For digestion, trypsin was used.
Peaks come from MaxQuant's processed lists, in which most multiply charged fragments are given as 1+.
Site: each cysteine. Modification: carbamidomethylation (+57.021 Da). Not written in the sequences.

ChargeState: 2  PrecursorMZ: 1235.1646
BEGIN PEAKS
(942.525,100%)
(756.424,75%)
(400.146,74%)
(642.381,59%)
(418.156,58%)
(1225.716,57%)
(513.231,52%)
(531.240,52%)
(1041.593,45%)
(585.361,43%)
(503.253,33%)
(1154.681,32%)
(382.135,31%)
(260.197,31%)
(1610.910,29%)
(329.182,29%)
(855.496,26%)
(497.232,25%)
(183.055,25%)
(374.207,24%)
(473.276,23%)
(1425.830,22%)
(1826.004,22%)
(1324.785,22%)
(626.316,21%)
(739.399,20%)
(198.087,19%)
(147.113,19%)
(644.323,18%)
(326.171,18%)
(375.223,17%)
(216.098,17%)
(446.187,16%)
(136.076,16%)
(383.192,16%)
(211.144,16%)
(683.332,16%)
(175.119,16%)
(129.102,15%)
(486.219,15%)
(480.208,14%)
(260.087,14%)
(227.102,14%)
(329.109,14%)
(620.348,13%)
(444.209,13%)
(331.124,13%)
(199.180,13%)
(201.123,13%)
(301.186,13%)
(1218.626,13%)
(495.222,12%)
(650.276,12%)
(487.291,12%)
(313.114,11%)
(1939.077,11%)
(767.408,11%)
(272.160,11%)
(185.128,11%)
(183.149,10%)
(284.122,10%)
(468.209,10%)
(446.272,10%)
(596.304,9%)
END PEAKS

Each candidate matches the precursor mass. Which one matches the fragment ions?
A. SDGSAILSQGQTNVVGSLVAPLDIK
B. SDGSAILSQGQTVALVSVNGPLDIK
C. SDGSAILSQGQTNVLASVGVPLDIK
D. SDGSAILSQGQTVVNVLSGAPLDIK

Choice B, SDGSAILSQGQTVALVSVNGPLDIK.

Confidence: 99%
Peak labels: y(1) at 147.113, y(2) at 260.197, y(3) at 375.223, y(5) at 585.361, y(6) at 642.381, y(7) at 756.424, y(8) at 855.496, y(9) at 942.525, y(10) at 1041.593, y(11) at 1154.681, y(12) at 1225.716, y(13) at 1324.785, y(14) at 1425.830, y(16) at 1610.910, y(18) at 1826.004, y(19) at 1939.077, b(3) at 260.087, b(5) at 418.156, b(6) at 531.240, b(7) at 644.323, y(1)-H2O at 129.102, y(7)-NH3 at 739.399, b(4)-H2O at 329.109, b(5)-H2O at 400.146, b(6)-H2O at 513.231, b(7)-H2O at 626.316, internal PL-CO at 183.149, internal AI at 185.128, internal SQ-H2O at 198.087, internal LS at 201.123, internal PL at 211.144, internal SQ at 216.098, internal SAI at 272.160, internal PLD at 326.171, internal LSQ at 329.182, internal DGSA at 331.124, internal GPLD at 383.192